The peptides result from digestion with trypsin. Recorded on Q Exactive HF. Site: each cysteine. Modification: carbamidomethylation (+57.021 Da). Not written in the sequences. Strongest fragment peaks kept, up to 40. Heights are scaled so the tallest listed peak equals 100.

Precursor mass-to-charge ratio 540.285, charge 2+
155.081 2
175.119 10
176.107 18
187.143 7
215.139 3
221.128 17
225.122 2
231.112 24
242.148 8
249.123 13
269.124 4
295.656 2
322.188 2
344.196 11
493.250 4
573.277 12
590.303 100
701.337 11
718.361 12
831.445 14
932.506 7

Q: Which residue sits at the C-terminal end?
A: Arginine (R).

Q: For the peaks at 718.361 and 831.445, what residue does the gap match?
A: It works out to 113.084, which fits leucine or isoleucine (L/I) (residue mass 113.084).

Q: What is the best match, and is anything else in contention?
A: FTLQPGNFR, 99%

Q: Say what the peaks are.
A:
* 590.30 = y5
* 231.11 = b2-H2O
* 221.13 = a2
* 831.45 = y7
* 249.12 = b2
* 573.28 = y5-NH3
* 718.36 = y6
* 701.34 = y6-NH3
* 344.20 = b3-H2O
* 175.12 = y1
* 242.15 = internal LQ
* 187.14 = internal TL-CO
* 269.12 = internal PGN
* 493.25 = y4
* 215.14 = internal TL
* 295.66 = y5²⁺
* 322.19 = y2
* 155.08 = internal PG

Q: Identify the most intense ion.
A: For m/z 590.303, the assignment is y5: the last 5 residues (PGNFR), charge 1+.

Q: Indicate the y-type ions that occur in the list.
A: y1, y2, y4, y5, y6 and y7.